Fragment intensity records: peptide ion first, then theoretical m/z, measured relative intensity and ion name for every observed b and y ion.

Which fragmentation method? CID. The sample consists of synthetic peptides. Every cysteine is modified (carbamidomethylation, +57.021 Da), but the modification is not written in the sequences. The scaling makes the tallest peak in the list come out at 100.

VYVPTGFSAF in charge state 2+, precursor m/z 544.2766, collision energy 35
166.086 8 y1+
237.123 2 y2+
263.139 36 b2+
324.155 9 y3+
362.207 49 b3+
459.260 2 b4+
471.224 5 y4+
528.245 6 y5+
560.308 3 b5+
617.329 2 b6+
629.293 3 y6+
726.346 100 y7+
764.398 20 b7+
825.414 1 y8+
851.430 2 b8+
922.467 17 b9+

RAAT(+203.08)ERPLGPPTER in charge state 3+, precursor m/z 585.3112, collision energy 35
175.119 15 y1+
228.146 1 b2+
251.635 2 y4++
300.161 3 y5++
304.162 2 y2+
433.740 3 y8++
444.730 42 b6++
502.262 5 y4+
511.791 51 y9++
549.799 8 b8++
576.312 18 y10++
578.309 22 b9++
599.315 11 y5+
626.836 7 b10++
656.336 13 y6+
675.362 6 b11++
725.886 28 b12++
728.376 3 y11++
732.352 8 b5+
763.894 13 y12++
769.420 8 y7+
790.407 100 b13++
799.413 70 y13++
866.473 50 y8+
888.453 2 b6+
1022.574 1 y9+

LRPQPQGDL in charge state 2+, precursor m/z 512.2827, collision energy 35
247.129 2 y2+
270.192 33 b2+
304.150 3 y3+
360.711 4 b6++
367.245 3 b3+
389.222 4 b7++
432.209 5 y4+
446.735 30 b8++
455.741 16 y8++
495.304 100 b4+
529.262 27 y5+
592.357 1 b5+
657.320 3 y6+
720.415 10 b6+
754.373 59 y7+
777.437 5 b7+
892.464 7 b8+
910.474 1 y8+

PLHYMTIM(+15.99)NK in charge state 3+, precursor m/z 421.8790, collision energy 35
147.113 12 y1+
174.605 13 b3++
211.144 8 b2+
256.137 18 b4++
261.156 17 y2+
311.665 15 y5++
321.657 33 b5++
348.203 33 b3+
372.181 23 b6++
377.185 20 y6++
408.191 45 y3+
458.717 22 y7++
502.241 8 b8++
511.266 50 b4+
521.275 37 y4+
527.246 32 y8++
559.262 22 b9++
583.788 35 y9++
622.323 100 y5+
642.307 13 b5+
743.354 10 b6+
753.363 8 y6+

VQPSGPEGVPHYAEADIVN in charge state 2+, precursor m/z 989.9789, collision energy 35
624.804 2 b12++
695.336 2 b7+
731.357 1 y7+
752.357 3 b8+
784.373 2 y15++
817.876 5 b16++
851.426 14 b9+
874.418 28 b17++
876.415 100 y17++
923.952 48 b18++
940.445 3 y18++
1085.537 1 b11+
1128.532 18 y10+
1248.601 2 b12+
1284.622 2 y12+
1319.638 2 b13+
1448.680 2 b14+
1510.717 2 y14+
1519.718 3 b15+
1567.739 3 y15+
1634.745 2 b16+
1751.823 7 y17+

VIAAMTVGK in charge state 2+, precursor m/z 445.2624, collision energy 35
213.160 28 b2+
284.197 5 b3+
355.234 3 b4+
404.250 2 y4+
486.274 1 b5+
535.291 5 y5+
606.328 9 y6+
677.365 100 y7+
790.449 2 y8+